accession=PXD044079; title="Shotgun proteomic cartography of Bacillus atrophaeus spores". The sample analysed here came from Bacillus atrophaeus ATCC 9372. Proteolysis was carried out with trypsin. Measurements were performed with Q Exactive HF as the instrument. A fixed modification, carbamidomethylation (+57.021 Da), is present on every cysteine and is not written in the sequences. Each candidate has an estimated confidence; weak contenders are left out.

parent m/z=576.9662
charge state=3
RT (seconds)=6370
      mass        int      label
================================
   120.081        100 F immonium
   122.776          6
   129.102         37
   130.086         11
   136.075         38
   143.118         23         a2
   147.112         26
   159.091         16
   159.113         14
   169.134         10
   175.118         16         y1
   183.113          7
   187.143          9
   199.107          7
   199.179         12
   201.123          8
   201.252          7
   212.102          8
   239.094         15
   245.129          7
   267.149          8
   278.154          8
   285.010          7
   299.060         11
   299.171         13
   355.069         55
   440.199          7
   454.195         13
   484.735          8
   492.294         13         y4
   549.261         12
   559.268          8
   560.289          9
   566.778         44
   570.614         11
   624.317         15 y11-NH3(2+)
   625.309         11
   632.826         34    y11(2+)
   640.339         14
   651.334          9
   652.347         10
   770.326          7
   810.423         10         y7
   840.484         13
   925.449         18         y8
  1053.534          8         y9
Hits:
1. GLFFPNKDNGFFAVR | 0.90
Calculated monoisotopic mass: 1727.8784 Da
Explained intensity: 31%
Bonds covered: 6 of 14
From protein: ATP-binding teichoic acid transporter component (BATR1942_15740, A0ABM5M1Y7)
Taxon: Bacillus atrophaeus
Order not shown by the fragments: G1-F4, P5-N6, N9-F11, F12-V14